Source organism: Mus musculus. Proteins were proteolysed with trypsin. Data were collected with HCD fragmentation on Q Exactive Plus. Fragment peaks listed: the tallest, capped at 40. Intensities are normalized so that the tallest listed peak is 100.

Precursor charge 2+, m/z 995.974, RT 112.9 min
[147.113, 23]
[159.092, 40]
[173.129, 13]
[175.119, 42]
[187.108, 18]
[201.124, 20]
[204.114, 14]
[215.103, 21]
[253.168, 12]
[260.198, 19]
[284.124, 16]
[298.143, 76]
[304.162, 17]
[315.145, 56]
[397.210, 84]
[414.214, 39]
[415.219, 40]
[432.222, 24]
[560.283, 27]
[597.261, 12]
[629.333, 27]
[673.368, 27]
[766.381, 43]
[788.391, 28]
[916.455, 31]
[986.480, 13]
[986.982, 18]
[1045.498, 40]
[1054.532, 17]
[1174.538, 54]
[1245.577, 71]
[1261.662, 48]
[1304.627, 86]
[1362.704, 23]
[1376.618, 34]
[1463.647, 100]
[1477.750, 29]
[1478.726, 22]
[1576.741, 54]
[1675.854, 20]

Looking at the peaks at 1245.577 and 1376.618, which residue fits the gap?
The gap amounts to 131.041; the matching residue is methionine (M) at residue mass 131.040.

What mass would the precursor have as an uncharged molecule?
Result 1989.933 Da; calc: (m/z − 1.00728) × 2.

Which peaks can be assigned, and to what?
173.129 internal VT-28 | 175.119 y1 | 187.108 a2 | 201.124 internal VT | 215.103 b2 | 298.143 b3-18 | 304.162 y2 | 397.210 b4-18 | 414.214 y3-18 | 415.219 b4 | 432.222 y3 | 560.283 y4 | 673.368 y5 | 788.391 y6 | 916.455 y7 | 986.982 precursor-18^2+ | 1045.498 y8 | 1174.538 y9 | 1245.577 y10 | 1376.618 y11 | 1463.647 y12 | 1576.741 y13

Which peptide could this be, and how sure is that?
1) DVTVLSMAEEQDLQQER, 99%